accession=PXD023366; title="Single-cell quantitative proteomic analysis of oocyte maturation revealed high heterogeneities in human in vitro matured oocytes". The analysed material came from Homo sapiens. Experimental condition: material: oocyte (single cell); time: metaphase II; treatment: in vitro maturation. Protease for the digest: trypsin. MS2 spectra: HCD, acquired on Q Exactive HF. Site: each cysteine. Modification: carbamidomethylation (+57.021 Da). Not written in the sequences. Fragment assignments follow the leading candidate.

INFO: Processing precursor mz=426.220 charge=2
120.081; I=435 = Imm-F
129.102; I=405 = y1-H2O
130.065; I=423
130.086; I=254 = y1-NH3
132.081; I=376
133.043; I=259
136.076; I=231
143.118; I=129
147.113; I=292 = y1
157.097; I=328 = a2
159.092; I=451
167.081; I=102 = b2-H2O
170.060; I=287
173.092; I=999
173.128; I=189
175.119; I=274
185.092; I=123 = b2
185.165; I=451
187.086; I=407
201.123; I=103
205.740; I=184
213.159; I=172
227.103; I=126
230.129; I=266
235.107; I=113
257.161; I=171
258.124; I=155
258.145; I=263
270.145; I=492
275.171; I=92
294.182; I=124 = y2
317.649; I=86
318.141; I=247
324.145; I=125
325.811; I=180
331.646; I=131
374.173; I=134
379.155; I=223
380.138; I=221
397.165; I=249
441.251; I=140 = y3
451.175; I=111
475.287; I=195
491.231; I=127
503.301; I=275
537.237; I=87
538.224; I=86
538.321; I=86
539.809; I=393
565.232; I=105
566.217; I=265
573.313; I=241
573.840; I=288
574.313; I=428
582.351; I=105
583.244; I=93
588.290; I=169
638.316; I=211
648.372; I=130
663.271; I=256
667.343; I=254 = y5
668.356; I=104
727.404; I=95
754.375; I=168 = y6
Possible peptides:
1. PSPEFFK, medium, 75%